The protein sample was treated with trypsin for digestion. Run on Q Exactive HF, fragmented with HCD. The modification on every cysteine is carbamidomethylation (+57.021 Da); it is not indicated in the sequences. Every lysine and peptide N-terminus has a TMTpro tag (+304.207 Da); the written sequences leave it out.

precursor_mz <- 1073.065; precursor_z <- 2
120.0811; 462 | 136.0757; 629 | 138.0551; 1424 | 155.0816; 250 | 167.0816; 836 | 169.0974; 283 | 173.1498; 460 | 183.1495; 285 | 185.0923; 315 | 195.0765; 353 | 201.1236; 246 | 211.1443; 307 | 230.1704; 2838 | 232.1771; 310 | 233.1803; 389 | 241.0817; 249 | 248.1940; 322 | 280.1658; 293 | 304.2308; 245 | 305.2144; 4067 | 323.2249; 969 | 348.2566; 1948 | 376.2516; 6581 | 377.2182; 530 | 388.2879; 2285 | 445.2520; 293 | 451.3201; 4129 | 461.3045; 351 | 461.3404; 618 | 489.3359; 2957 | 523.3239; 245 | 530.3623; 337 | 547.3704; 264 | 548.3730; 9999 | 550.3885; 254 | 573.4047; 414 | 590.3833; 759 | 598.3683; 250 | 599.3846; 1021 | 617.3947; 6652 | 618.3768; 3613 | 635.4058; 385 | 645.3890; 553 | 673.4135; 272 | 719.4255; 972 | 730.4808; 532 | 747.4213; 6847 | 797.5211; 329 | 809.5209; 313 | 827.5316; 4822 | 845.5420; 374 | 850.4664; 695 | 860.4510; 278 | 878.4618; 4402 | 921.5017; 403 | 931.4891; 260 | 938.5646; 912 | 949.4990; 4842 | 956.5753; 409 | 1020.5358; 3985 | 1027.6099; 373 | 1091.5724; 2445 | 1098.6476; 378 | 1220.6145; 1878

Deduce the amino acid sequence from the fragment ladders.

Precursor neutral mass is 2144.115 Da (m/z 1073.065, charge state 2+).

In the b series, reading runs from the N-terminus and begins at a proton (1.007):
b1 376.2516: +375.2443 = A with the terminal +304.21
b2 489.3359: +113.0843 = L/I
b3 618.3768: +129.0409 = E
b4 747.4213: +129.0445 = E
b5 878.4618: +131.0405 = M
b6 949.4990: +71.0372 = A
b7 1020.5358: +71.0368 = A
b8 1091.5724: +71.0366 = A
b9 1220.6145: +129.0421 = E
From the final b ion to the full peptide (MH+, water subtracted): 906.50 = residues left unassigned

What the steps support is ALEEMAAAE[gap 906.50]; they leave the rest open. Leu and Ile weigh the same, so both are written L.

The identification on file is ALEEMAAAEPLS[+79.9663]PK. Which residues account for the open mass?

The gap of 906.50 is PLS[+79.9663]PK[+304.2071], calculated 906.490.
Total: 2144.109 Da calculated, 2144.115 Da from the precursor.

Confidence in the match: 99%
Explained peaks:
183.1495: int. PL-CO
211.1443: int. PL
305.2144: whole tag
348.2566: a1+
376.2516: b1+
451.3201: y1+
461.3404: a2+
489.3359: b2+
530.3623: y2-H2O+
548.3730: y2+
590.3833: a3+
617.3947: y3-H3PO4+
618.3768: b3+
719.4255: a4+
730.4808: y4-H3PO4+
747.4213: b4+
827.5316: y5-H3PO4+
850.4664: a5+
860.4510: b5-H2O+
878.4618: b5+
921.5017: a6+
931.4891: b6-H2O+
949.4990: b6+
956.5753: y6-H3PO4+
1020.5358: b7+
1027.6099: y7-H3PO4+
1091.5724: b8+
1098.6476: y8-H3PO4+
1220.6145: b9+